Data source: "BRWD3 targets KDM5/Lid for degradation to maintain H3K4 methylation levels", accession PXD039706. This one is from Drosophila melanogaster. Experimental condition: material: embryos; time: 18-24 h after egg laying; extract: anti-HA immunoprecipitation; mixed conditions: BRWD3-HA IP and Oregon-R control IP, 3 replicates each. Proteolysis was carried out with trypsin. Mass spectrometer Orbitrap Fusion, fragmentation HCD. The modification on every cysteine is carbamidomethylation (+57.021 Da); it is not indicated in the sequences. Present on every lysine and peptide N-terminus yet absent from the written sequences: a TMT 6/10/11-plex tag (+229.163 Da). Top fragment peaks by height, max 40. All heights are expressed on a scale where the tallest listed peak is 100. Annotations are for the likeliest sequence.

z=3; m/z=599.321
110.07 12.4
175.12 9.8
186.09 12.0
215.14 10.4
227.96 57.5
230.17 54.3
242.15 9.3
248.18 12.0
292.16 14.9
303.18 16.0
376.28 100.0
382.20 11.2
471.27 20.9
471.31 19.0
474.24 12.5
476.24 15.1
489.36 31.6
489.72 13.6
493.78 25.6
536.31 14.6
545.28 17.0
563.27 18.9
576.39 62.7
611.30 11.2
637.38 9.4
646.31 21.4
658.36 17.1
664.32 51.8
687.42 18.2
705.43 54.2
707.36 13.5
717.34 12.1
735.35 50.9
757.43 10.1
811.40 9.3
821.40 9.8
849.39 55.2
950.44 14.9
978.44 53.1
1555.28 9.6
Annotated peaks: 376.28 [y1+ +K]; 489.36 [y2+ +I]; 576.39 [y3+ +S]; 705.43 [y4+ +E]; 476.24 [b2+ +MD]; 563.27 [b3+ +S]; 664.32 [b4+ +T]; 735.35 [b5+ +A]; 849.39 [b6+ +N]; 978.44 [b7+ +E]; 687.42 [y4-H2O+]; 646.31 [b4-H2O+]; 717.34 [b5-H2O+]; 707.36 [a5+]; 821.40 [a6+]; 950.44 [a7+]; 186.09 [internal AN]; 230.17 [whole tag]
Peptide: MDSTANELESIK (confident, 99%)
PTMs: only the fixed ones; Molecular formula: C70[13C]8H132N16[15N]2O27S; Bonds covered: 10 of 11; Source protein: Protein disulfide-isomerase (Pdi, P54399); Residues: 425-436; Order taken from the database: M1-D2